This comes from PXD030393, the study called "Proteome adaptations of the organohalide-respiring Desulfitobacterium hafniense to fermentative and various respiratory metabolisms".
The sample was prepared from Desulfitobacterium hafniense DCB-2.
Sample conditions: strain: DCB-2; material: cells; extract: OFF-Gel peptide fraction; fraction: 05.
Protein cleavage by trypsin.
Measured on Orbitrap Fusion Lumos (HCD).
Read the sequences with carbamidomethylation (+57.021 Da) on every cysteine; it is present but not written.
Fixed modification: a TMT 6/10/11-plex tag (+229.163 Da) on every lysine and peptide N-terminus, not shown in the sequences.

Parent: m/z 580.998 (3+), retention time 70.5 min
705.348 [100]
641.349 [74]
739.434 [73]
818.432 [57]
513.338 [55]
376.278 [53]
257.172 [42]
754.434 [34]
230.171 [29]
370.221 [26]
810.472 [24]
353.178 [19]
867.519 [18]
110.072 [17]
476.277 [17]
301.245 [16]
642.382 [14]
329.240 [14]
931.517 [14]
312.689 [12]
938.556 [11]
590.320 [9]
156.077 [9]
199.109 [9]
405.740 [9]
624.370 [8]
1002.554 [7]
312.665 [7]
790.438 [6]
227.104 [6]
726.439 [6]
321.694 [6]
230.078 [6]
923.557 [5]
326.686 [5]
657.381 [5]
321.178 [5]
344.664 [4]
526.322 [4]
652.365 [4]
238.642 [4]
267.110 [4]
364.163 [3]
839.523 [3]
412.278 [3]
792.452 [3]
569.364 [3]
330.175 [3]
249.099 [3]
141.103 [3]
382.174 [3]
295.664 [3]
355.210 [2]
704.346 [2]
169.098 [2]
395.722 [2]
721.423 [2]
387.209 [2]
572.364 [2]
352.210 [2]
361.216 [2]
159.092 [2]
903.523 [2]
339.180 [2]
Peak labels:
ion	m/z
Imm-H	110.072
int AP-CO	141.103
int AP	169.098
int PE-CO	199.109
int PE	227.104
int ND	230.078
tag ion	230.171
int EH-H2O	249.099
y2++	257.172
int EH	267.110
a1	301.245
y3-H2O++	312.689
y3++	321.694
b1	329.240
y4-H2O++	361.216
int PEH	364.163
y4++	370.221
y1	376.278
y5++	405.740
b2-CH4SO	412.278
b2	476.277
y2	513.338
b3-CH4SO	526.322
b3	590.320
y3-H2O	624.370
b4-CH4SO	641.349
y3	642.382
b4	705.348
y4-H2O	721.423
y4	739.434
b5-CH4SO	754.434
a5	790.438
y5	810.472
b5	818.432
b6-CH4SO	867.519
a6	903.523
y6	923.557
b6	931.517
b7-CH4SO	938.556
b7	1002.554
Top candidate: VM[Oxidation]NDIIAPEHK
Conf.: 99%
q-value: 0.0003
Protein's organism: Desulfitobacterium hafniense
Precursor neutral mass: 1739.972 Da
Order taken from the database: none